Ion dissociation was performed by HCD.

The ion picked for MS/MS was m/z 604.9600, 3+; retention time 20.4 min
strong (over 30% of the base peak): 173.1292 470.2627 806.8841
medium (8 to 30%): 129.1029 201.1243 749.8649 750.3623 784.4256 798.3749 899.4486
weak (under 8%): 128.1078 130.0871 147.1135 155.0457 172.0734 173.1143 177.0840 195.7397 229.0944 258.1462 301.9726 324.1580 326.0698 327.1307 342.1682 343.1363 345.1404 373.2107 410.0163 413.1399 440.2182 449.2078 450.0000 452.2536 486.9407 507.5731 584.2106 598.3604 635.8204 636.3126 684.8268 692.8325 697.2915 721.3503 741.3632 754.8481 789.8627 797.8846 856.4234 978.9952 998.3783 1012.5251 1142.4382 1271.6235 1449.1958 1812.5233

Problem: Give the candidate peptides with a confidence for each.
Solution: TVNGGNSGNLDGEKPPEK, 0.90

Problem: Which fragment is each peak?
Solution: 173.1292: a(2), 470.2627: y(4), 806.8841: y(16)^2+, 201.1243: b(2), 899.4486: y(8), 784.4256: y(7), 798.3749: y(16)-NH3^2+, 750.3623: y(15)^2+ isotope, 749.8649: y(15)^2+, 129.1029: y(1)-H2O, 373.2107: y(3), 721.3503: y(14)^2+, 598.3604: y(5), 229.0944: NGG internal, 1012.5251: y(9), 635.8204: y(12)^2+, 452.2536: y(4)-H2O, 172.0734: NG internal, 797.8846: y(16)-H2O^2+, 692.8325: y(13)^2+, 324.1580: PPE internal, 856.4234: y(17)^2+, 147.1135: y(1), 258.1462: y(2)-H2O, 130.0871: y(1)-NH3, 343.1363: NGGN internal

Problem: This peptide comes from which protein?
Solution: Ras-related protein Rab-27B (RAB27B, O00194), residues 197 to 214.

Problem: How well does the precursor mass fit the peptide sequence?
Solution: theoretical_mz=604.9623; error=-3.7 ppm.

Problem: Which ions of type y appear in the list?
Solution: y1, y3, y4, y5, y7, y8, y9, y12, y13, y14, y15, y16 and y17.